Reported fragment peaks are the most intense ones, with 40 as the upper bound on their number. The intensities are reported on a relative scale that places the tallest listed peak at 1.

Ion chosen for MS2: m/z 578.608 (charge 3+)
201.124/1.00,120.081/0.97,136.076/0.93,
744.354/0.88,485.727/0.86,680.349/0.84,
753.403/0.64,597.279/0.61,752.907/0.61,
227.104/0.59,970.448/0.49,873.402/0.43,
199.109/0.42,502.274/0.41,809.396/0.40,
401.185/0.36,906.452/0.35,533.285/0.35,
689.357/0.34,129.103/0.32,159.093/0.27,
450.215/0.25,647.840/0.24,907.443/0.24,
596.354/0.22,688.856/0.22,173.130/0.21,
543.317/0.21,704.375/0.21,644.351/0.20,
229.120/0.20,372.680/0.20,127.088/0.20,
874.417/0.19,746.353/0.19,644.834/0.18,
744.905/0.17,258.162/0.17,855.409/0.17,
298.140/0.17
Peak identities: {"120.081": "imm. F", "136.076": "imm. Y", "159.093": "imm. W", "173.130": "internal LS-CO", "199.109": "internal PE-CO", "201.124": "internal LS", "227.104": "internal PE", "229.120": "internal DL", "258.162": "a2", "372.680": "y5 2+", "401.185": "b3", "450.215": "y3", "485.727": "y7 2+", "533.285": "y4-CH4SO", "597.279": "y4", "744.354": "y5", "746.353": "b6-H2O", "809.396": "y6-CH4SO", "873.402": "y6", "906.452": "y7-CH4SO", "970.448": "y7"}
Best hit: VWDLSYPEFFM(ox)QR (99%)
Formula: C82H112N18O22S; Bonds covered: 6 of 12; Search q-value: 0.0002; Measured neutral mass: 1732.802 Da; Residues whose order the peaks leave open: V1-D3, L4-Y6, M11-R13

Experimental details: Derived from Desulfofundulus sp. TPOSR. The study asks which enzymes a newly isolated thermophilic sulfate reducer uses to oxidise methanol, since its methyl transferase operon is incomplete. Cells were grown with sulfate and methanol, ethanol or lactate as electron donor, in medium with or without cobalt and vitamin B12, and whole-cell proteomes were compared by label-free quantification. Sample details: strain: TPOSR (DSM 110707); genome: GCF_011393055.1; material: cells; treatment: lactate (20 mM) as electron donor; time: mid-exponential phase. Cleavage enzyme: trypsin. Spectra from Orbitrap Exploris 480, fragmentation method HCD.